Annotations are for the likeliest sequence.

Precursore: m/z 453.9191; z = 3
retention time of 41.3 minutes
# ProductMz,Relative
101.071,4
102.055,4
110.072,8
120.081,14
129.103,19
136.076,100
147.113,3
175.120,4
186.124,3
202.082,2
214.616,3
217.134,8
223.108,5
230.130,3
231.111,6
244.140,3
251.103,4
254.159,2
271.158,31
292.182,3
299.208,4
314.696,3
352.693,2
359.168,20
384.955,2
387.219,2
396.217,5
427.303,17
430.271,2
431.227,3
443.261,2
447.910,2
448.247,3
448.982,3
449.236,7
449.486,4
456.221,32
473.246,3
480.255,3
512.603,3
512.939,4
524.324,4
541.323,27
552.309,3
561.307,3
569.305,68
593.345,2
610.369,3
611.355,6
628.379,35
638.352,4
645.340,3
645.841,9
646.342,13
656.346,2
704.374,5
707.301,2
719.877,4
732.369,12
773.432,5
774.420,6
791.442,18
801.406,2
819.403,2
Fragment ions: no ion series assigned
Likeliest peptide: no peptide assigned
Precursor neutral mass: 1358.735 Da

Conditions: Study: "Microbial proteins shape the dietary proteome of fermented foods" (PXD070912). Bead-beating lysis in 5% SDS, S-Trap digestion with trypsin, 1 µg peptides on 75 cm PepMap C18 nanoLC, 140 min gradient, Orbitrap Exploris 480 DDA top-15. Recorded for this sample: material: tempeh; extract: SDS lysate, S-Trap tryptic peptides. The protease here was trypsin. Fragment spectra were generated by HCD and measured on Orbitrap Exploris 480.